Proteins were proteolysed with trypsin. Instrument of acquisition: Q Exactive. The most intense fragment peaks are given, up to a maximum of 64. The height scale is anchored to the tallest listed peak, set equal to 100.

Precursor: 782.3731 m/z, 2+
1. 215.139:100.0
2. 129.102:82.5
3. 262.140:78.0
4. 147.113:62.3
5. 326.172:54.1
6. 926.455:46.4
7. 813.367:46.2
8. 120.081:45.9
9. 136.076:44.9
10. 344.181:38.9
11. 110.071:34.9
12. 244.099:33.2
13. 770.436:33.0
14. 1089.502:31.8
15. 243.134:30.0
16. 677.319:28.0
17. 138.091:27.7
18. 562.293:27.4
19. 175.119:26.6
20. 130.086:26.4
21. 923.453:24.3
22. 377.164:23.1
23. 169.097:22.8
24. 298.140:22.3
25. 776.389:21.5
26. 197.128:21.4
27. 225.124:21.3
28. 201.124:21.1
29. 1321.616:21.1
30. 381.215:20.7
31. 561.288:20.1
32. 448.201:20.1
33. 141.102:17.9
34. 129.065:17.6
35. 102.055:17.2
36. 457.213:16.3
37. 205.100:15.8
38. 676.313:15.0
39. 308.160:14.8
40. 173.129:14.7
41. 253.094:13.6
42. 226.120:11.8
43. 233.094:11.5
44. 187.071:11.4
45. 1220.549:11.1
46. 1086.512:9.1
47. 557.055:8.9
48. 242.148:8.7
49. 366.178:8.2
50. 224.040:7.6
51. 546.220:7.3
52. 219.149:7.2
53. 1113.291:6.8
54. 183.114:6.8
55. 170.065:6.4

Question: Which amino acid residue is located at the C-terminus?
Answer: Lysine, i.e. K.

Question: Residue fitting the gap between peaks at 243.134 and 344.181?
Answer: A residue mass of 101.048, that of threonine (T), matches the observed gap of 101.047.

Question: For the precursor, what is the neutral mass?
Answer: 1562.732 Da, calculated as (m/z − 1.00728) × 2.

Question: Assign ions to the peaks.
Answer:
y1 +K: 147.11
y2 +D: 262.14
y3 +D: 377.16
y4 +A: 448.20
y5 +L: 561.29
y6 +D: 676.31
y7 +H: 813.37
y8 +L: 926.46
y9 +Y: 1089.50
y10 +M: 1220.55
y11 +T: 1321.62
b2 +EL: 243.13
b3 +T: 344.18
y1-18: 129.10
y1-17: 130.09
b2-18: 225.12
b3-18: 326.17
b4-18: 457.21
a1: 102.06
a2: 215.14
int(AD): 187.07
int(TM-28): 205.10
int(TM): 233.09
int(HD): 253.09
int(LHD): 366.18
immonium H: 110.07
immonium Y: 136.08

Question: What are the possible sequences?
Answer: ELTMYLHDLADDK
Posterior probability: 99%

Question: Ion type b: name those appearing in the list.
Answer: b2 and b3.

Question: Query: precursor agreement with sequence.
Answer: The theoretical m/z is 782.3716, which gives an error of +1.9 ppm.

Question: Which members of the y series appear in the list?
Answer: y1, y2, y3, y4, y5, y6, y7, y8, y9, y10 and y11.

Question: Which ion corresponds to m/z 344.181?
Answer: Assignment for m/z 344.181: b3, i.e. the first 3 residues (ELT), charge 1+.